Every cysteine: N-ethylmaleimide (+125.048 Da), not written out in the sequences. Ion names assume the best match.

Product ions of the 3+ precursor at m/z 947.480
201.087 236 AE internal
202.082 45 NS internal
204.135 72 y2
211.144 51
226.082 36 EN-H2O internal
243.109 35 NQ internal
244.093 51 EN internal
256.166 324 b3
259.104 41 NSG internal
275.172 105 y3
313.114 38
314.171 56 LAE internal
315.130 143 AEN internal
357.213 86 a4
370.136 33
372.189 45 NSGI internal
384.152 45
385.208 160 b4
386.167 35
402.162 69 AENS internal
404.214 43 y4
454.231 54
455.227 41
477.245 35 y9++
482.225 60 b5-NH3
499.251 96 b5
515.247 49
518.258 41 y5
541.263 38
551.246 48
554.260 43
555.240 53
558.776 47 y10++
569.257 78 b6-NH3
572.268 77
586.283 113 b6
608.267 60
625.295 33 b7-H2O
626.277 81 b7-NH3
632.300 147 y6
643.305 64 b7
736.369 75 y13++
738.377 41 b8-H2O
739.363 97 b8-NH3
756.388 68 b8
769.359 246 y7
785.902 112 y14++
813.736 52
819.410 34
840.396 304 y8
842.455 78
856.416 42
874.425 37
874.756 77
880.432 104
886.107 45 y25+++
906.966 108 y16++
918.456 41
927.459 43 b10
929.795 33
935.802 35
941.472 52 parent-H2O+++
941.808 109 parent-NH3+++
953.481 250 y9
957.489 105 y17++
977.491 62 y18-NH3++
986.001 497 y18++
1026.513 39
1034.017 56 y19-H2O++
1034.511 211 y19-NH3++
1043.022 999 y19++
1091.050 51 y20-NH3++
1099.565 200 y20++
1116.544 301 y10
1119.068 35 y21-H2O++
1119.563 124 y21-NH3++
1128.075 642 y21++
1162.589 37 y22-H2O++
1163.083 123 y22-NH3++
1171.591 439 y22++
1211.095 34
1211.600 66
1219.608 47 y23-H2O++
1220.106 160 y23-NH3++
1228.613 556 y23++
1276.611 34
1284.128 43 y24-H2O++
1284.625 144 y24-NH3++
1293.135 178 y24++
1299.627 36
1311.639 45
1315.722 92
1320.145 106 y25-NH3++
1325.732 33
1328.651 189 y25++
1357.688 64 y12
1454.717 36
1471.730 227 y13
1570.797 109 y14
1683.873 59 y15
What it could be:
* ALAENSGINGTEIVNQLYLAHNNEAGK	0.99
Monoisotopic mass: 2839.4100 Da
Share of listed intensity explained: 86%
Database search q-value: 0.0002
Source protein: T-complex protein 1 subunit theta (CCT8, Q7K3J0)
Location: 451-477
Stretches of unproven order: A1-L2, Q16-L17, G26-K27

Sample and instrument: The biological source of the sample is Drosophila melanogaster. Experimental condition: strain: S2R+; material: cells; silac mix: Hakai knockdown (heavy) vs lacZ control knockdown (light), forward. Protease for the digest: trypsin. Acquired on Q Exactive Plus with HCD.